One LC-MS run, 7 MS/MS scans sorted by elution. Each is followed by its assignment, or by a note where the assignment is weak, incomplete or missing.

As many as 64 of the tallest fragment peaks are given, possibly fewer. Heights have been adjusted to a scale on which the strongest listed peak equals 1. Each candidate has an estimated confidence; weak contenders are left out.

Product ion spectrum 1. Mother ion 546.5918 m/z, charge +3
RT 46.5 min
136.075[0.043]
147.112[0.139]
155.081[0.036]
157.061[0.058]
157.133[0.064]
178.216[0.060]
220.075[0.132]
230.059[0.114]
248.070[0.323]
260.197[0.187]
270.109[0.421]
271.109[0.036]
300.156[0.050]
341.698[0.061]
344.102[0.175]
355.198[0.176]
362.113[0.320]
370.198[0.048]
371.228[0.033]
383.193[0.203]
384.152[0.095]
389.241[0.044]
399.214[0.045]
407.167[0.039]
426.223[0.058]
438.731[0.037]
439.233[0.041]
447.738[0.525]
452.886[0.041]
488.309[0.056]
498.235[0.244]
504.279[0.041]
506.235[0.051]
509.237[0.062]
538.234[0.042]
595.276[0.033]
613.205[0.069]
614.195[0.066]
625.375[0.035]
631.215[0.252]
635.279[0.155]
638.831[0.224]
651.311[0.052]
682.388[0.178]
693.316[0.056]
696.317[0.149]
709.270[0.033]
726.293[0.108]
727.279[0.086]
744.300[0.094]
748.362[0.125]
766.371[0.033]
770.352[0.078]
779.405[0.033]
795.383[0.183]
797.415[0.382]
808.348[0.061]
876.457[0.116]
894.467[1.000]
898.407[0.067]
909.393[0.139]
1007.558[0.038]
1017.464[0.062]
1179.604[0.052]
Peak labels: {"147.112": "y1", "260.197": "y2", "389.241": "y3", "488.309": "y4", "625.375": "y5", "682.388": "y6", "341.698": "y6^2+", "797.415": "y7", "399.214": "y7^2+", "894.467": "y8", "447.738": "y8^2+", "1007.558": "y9", "504.279": "y9^2+", "1179.604": "y11", "638.831": "y12^2+", "426.223": "y12^3+", "248.070": "b2", "362.113": "b3", "631.215": "b6", "744.300": "b7", "371.228": "y3-H2O", "779.405": "y7-H2O", "876.457": "y8-H2O", "438.731": "y8-H2O^2+", "230.059": "b2-H2O", "344.102": "b3-H2O", "613.205": "b6-H2O", "614.195": "b6-NH3", "726.293": "b7-H2O", "727.279": "b7-NH3", "220.075": "a2", "155.081": "int PG", "270.109": "int PGD", "383.193": "int PGDL", "384.152": "int NPGD", "407.167": "int PN(deam)GH", "506.235": "int PN(deam)GHV", "595.276": "int PGDLPN(deam)", "635.279": "int PN(deam)GHVE", "439.233": "y8-H2O^2+ 13C"}
Sequences that fit:
1. C(cam)SNPGDLPN(deam)GHVEIK (firm)
Calculated mass: 1636.7515 Da
Precursor error: +1.3 ppm
Bond coverage: 12 of 14
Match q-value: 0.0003
Observed mass: 1636.754 Da
Residues whose order the peaks leave open: C1-S2, G5-D6

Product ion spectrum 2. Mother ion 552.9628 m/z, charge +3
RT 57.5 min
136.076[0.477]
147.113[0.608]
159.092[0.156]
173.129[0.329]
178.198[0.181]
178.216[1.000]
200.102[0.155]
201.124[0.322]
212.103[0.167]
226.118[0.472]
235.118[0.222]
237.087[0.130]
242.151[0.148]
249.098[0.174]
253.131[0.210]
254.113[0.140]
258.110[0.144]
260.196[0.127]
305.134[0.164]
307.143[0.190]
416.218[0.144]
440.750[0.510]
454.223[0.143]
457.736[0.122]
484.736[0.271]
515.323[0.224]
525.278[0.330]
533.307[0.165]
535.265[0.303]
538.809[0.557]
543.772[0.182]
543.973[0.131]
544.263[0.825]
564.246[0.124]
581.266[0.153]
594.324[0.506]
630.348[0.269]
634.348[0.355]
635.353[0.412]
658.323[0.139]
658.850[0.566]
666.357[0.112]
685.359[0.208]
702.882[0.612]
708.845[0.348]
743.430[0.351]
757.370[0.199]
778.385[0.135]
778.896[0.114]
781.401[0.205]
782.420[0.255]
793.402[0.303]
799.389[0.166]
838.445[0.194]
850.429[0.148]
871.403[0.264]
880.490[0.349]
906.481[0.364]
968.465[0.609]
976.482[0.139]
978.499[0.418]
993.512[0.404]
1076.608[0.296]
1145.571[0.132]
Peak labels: {"147.113": "y1", "260.196": "y2", "515.323": "y5", "630.348": "y6", "743.430": "y7", "880.490": "y8", "440.750": "y8^2+", "1076.608": "y10", "538.809": "y10^2+", "594.324": "y11^2+", "581.266": "b6", "457.736": "b9^2+", "685.359": "y13-NH3^2+", "253.131": "b3-H2O", "254.113": "b3-NH3", "564.246": "b6-NH3"}
Sequences that fit:
1. NGVAQE(-h2o)PVHLDSPAIK (tentative)
Observed mass: 1655.867 Da

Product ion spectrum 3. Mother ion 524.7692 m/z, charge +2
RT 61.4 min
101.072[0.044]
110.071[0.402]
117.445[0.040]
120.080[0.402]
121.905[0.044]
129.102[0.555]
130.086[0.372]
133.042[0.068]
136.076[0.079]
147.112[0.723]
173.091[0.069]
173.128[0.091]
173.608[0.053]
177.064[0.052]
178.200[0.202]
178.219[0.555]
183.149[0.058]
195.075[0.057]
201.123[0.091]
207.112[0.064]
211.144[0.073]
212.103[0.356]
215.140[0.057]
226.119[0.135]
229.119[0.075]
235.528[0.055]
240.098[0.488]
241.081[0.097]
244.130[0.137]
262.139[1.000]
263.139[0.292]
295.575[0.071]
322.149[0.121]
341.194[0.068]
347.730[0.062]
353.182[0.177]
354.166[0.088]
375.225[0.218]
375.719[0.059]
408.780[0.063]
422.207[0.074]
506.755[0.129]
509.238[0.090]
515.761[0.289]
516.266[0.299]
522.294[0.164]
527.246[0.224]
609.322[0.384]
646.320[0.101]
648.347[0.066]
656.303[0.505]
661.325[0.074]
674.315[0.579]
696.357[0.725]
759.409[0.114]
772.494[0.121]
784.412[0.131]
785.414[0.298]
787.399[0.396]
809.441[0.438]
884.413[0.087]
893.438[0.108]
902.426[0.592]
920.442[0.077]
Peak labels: {"147.112": "y1", "262.139": "y2", "375.225": "y3", "522.294": "y4", "609.322": "y5", "696.357": "y6", "809.441": "y7", "240.098": "b2", "353.182": "b3", "527.246": "b5", "674.315": "b6", "787.399": "b7", "902.426": "b8", "129.102": "y1-H2O", "130.086": "y1-NH3", "244.130": "y2-H2O", "422.207": "b4-H2O", "509.238": "b5-H2O", "656.303": "b6-H2O", "884.413": "b8-H2O", "101.072": "a1", "212.103": "a2", "646.320": "a6", "759.409": "a7", "515.761": "precursor-H2O^2+", "173.128": "int LS-CO", "201.123": "int LS", "229.119": "int ID", "120.080": "imm F", "516.266": "precursor-H2O^2+ 13C"}
Sequences that fit:
1. QE(-h2o)LSSFIDK (good)
Calculated mass: 1047.5237 Da
Precursor error: +0.2 ppm
Bond coverage: 7 of 8
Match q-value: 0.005
Observed mass: 1047.524 Da
Residues whose order the peaks leave open: Q1-E2

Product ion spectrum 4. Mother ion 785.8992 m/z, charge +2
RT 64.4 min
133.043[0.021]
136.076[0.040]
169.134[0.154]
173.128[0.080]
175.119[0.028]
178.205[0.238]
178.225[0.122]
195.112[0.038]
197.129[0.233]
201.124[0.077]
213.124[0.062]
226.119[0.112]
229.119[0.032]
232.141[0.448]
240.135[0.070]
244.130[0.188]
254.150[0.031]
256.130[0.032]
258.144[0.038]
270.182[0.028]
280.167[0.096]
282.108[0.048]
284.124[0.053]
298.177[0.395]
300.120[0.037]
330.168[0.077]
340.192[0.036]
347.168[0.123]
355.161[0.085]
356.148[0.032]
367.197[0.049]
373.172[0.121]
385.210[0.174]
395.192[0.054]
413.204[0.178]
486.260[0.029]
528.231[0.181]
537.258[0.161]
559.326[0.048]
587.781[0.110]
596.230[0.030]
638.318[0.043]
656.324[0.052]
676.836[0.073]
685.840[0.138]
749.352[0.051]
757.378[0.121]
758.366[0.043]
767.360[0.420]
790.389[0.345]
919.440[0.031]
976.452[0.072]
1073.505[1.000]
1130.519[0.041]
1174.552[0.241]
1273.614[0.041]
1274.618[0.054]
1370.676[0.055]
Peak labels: {"175.119": "y1", "790.389": "y7", "919.440": "y8", "976.452": "y9", "1073.505": "y10", "537.258": "y10^2+", "1174.552": "y11", "587.781": "y11^2+", "1273.614": "y12", "1370.676": "y13", "685.840": "y13^2+", "201.124": "b2", "298.177": "b3", "676.836": "y13-H2O^2+", "280.167": "b3-H2O", "173.128": "a2", "270.182": "a3", "169.134": "int PV-CO", "197.129": "int PV", "256.130": "int TPG", "284.124": "int PGE", "355.161": "int GEPA", "133.043": "imm C(cam)", "1274.618": "y12 13C"}
Sequences that fit:
1. SLPVTPGEPASISC(cam)R (firm)
Calculated mass: 1569.7821 Da
Precursor error: +1.1 ppm
Bond coverage: 8 of 14
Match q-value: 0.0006
Observed mass: 1569.784 Da
Residues whose order the peaks leave open: S1-L2, P9-C14

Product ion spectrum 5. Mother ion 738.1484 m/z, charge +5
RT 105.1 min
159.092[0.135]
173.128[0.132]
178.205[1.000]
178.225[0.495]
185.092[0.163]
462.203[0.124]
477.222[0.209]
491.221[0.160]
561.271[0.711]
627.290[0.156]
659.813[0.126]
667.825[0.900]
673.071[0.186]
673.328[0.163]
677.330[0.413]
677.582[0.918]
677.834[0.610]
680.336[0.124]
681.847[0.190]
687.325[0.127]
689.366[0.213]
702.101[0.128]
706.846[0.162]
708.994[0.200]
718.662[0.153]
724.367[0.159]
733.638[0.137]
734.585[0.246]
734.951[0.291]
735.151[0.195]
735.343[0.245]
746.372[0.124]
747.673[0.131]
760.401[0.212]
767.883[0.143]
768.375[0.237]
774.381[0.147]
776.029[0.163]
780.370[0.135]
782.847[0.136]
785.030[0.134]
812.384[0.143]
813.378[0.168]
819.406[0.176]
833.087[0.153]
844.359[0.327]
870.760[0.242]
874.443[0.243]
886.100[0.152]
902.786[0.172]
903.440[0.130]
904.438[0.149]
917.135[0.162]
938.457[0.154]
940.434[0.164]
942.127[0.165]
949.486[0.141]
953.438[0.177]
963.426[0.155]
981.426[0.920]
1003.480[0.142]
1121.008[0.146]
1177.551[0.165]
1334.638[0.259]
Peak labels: {"561.271": "y5", "689.366": "y6", "760.401": "y7", "874.443": "y8", "1003.480": "y9", "1334.638": "y12", "667.825": "y12^2+", "724.367": "y13^2+", "767.883": "y14^2+", "904.438": "y16^2+", "902.786": "y24^3+", "844.359": "b7", "981.426": "b8", "491.221": "b8^2+", "940.434": "b16^2+", "627.290": "b16^3+", "785.030": "b20^3+", "953.438": "y17-NH3^2+", "963.426": "b8-H2O", "159.092": "imm W"}
Sequences that fit:
1. C(pyrocam)LGEKWSHPPSC(cam)IKTDC(cam)LSLPSFENAKPMGEK (speculative)
Observed mass: 3685.706 Da

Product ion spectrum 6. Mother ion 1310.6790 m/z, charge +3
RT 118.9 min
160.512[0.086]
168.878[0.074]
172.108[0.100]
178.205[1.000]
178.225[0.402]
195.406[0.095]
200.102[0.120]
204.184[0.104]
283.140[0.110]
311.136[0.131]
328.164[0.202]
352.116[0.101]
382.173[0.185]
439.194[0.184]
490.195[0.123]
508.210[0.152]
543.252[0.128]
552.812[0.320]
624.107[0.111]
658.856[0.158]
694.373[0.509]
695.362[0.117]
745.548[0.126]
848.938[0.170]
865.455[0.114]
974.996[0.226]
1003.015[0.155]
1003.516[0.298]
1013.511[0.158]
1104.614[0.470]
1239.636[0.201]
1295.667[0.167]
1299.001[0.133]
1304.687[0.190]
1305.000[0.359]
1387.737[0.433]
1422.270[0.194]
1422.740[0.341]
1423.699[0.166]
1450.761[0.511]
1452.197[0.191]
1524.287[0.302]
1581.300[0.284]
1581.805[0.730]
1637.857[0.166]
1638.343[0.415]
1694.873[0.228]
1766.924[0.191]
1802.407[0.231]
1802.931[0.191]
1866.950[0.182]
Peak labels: {"1104.614": "y9", "552.812": "y9^2+", "658.856": "y11^2+", "1387.737": "y12", "694.373": "y12^2+", "848.938": "y15^2+", "1003.015": "y19^2+", "1295.667": "y25^2+", "1450.761": "y29^2+", "1524.287": "y30^2+", "1581.300": "y31^2+", "1637.857": "y32^2+", "200.102": "b2", "328.164": "b4", "543.252": "b7", "695.362": "y5-NH3", "1581.805": "y14-H2O", "311.136": "b4-NH3", "382.173": "b5-NH3", "439.194": "b6-NH3", "865.455": "b10-H2O", "1013.511": "b11-NH3", "172.108": "a2", "1304.687": "precursor-H2O^3+", "1305.000": "precursor-NH3^3+", "1003.516": "y19^2+ 13C"}
Sequences that fit:
1. QAGAAGSLLNFGPGVLSSGQLGPPGPPN(deam)APDHAALHPFRR (good)
Calculated mass: 3929.0085 Da
Precursor error: +1.7 ppm
Bond coverage: 13 of 39
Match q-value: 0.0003
Observed mass: 3929.015 Da
Residues whose order the peaks leave open: Q1-A2, G3-A4, A5-S7, G12-V15, L16-L21, G22-G25, P26-N28, P30-D31, H32-R40

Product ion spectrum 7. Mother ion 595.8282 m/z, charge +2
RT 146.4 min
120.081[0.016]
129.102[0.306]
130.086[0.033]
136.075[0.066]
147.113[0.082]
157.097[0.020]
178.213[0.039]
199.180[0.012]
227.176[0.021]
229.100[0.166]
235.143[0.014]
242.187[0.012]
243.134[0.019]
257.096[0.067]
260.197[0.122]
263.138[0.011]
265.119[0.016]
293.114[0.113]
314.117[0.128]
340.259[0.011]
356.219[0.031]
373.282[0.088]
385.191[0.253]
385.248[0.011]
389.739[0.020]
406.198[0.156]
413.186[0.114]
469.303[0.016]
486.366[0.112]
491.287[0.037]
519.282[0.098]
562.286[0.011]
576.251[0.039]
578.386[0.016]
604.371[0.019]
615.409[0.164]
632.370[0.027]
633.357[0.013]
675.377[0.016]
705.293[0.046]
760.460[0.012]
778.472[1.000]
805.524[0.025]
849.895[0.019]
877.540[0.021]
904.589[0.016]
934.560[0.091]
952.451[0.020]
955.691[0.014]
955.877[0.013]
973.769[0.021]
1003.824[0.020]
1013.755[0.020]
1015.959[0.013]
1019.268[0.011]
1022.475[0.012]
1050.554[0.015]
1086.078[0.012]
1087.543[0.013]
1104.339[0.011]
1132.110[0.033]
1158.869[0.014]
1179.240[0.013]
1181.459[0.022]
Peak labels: {"147.113": "y1", "260.197": "y2", "373.282": "y3", "486.366": "y4", "615.409": "y5", "778.472": "y6", "389.739": "y6^2+", "877.540": "y7", "934.560": "y8", "257.096": "b2", "314.117": "b3", "413.186": "b4", "576.251": "b5", "705.293": "b6", "129.102": "y1-H2O", "130.086": "y1-NH3", "242.187": "y2-H2O", "760.460": "y6-H2O", "229.100": "a2", "385.191": "a4", "157.097": "int GV", "199.180": "int LL-CO", "227.176": "int LL", "235.143": "int VY-CO", "243.134": "int EL", "263.138": "int VY", "265.119": "int YE-CO", "293.114": "int YE", "340.259": "int LLL", "356.219": "int ELL", "406.198": "int YEL", "469.303": "int ELLL", "519.282": "int YELL", "136.075": "imm Y"}
Sequences that fit:
1. C(pyrocam)LGVYELLLK (fair)
Observed mass: 1189.642 Da

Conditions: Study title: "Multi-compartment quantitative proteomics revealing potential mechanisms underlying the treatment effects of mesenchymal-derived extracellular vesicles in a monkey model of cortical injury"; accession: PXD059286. The sample was taken from Macaca mulatta. Experimental condition: material: depleted plasma; health: cortical injury of primary motor cortex; time: 14 days after injury (before second infusion). Digestion of the proteins employed trypsin. These are HCD spectra acquired on Orbitrap Fusion Lumos.